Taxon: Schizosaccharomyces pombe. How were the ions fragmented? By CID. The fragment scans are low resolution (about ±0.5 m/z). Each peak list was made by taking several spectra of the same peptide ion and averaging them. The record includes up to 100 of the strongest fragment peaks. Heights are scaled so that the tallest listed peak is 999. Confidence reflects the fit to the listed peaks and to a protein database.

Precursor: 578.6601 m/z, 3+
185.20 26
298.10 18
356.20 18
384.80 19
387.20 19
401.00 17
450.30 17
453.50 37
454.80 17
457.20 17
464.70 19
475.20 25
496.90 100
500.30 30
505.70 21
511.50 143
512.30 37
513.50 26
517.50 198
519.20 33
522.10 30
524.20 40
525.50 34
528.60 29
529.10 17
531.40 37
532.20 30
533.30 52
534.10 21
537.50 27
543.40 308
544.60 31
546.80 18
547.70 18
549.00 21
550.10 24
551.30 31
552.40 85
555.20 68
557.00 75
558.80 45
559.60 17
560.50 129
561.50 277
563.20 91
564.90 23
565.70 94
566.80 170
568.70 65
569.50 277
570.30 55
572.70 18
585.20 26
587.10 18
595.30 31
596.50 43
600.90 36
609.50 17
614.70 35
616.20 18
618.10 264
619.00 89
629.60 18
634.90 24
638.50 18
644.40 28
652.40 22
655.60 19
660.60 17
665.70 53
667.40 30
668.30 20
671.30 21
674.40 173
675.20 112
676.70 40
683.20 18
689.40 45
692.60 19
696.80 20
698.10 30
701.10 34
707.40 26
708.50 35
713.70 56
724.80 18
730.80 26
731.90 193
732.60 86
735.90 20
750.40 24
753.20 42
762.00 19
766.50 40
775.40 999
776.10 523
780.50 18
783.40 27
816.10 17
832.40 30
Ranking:
1. ALSDLIESHLNRPLR | 99%
Mods: none | Theoretical neutral mass: 1732.9584 Da | Source protein: Uncharacterized protein C1D4.02c (SPAC1D4.02c, Q10149) | Location: 156-170
Matched peaks: 496.90 = y8 2+, 561.50 = y9 2+, 618.10 = y10 2+, 674.40 = y11 2+, 731.90 = y12 2+, 775.40 = y13 2+, 517.50 = y13 3+, 185.20 = b2, 500.30 = b5, 552.40 = y9-H2O 2+